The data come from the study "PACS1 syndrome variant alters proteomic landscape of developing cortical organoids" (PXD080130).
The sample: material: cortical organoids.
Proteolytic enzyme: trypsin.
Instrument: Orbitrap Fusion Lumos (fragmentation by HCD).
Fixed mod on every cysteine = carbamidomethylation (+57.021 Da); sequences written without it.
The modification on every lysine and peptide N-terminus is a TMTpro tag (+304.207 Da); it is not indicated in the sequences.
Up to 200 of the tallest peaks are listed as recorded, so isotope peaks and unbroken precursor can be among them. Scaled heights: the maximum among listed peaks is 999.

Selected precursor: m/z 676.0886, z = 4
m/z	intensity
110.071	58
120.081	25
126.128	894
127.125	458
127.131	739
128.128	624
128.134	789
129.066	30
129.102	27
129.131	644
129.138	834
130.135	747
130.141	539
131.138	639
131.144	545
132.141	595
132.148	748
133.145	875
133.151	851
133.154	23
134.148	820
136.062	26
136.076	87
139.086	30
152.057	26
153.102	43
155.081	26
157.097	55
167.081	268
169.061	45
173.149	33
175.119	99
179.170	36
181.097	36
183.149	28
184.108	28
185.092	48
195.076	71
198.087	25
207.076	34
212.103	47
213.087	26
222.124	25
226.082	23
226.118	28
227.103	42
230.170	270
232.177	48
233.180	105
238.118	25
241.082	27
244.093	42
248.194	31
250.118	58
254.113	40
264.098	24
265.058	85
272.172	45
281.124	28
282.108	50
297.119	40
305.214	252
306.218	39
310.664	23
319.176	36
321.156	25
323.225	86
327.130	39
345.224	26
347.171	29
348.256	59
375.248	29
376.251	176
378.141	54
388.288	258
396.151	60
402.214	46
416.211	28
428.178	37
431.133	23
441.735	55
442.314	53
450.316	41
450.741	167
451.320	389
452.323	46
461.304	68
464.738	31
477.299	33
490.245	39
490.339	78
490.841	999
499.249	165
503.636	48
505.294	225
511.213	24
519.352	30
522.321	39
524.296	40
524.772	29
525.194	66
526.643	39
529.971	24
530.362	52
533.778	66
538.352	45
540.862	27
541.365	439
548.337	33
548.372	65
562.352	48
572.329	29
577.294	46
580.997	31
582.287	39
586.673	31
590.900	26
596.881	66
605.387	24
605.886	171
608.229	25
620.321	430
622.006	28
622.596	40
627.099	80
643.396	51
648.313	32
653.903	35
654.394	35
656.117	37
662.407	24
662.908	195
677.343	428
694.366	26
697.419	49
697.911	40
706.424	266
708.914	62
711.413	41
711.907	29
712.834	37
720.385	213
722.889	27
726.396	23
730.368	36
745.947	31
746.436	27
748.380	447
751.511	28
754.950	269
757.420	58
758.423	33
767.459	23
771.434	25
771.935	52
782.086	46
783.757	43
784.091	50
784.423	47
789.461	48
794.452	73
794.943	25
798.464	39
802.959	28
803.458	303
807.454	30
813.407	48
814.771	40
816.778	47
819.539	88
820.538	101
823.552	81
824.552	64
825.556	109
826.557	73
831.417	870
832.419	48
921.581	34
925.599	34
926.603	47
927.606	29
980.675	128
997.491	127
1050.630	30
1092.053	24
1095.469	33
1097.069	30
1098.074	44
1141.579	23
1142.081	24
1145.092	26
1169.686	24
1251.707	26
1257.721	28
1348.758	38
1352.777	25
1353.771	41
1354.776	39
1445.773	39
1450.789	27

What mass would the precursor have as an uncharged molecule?
It is 2700.325 Da, since (m/z − 1.00728) × 4 gives that value.

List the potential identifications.
AEDGAT[Phospho]PS[Phospho]PSNETPKK
Match probability: 98%

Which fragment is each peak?
451.320	y_1
442.314	y_2 2+
980.675	y_3
490.841	y_3 2+
541.365	y_4 2+
605.886	y_5 2+
662.908	y_6 2+
706.424	y_7 2+
754.950	y_8 2+
503.636	y_8 3+
376.251	b_1
505.294	b_2
620.321	b_3
748.380	b_5
596.881	y_5-H2O 2+
653.903	y_6-H2O 2+
654.394	y_6-NH3 2+
697.419	y_7-H2O 2+
697.911	y_7-NH3 2+
745.947	y_8-H2O 2+
746.436	y_8-NH3 2+
789.461	y_9-H3PO4 2+
730.368	b_5-H2O
831.417	b_6-H3PO4
1095.469	b_8-H3PO4
348.256	a_1
477.299	a_2
720.385	a_5
129.066	internal GA
157.097	internal PS-CO
167.081	internal PS-H2O
185.092	internal PS
226.082	internal NE-H2O
244.093	internal NE
265.058	internal PS[Phospho]
428.178	internal PSNE
530.362	internal PK
305.214	intact tag
126.128	reporter
127.125	reporter
127.131	reporter
128.128	reporter
128.134	reporter
129.131	reporter
129.138	reporter
130.135	reporter
130.141	reporter
131.138	reporter
131.144	reporter
132.141	reporter
132.148	reporter
133.145	reporter
133.151	reporter
133.154	reporter
134.148	reporter
306.218	intact tag isotope
452.323	y_1 isotope
832.419	b_6-H3PO4 isotope

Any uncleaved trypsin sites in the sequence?
1; cleavage was missed after K15.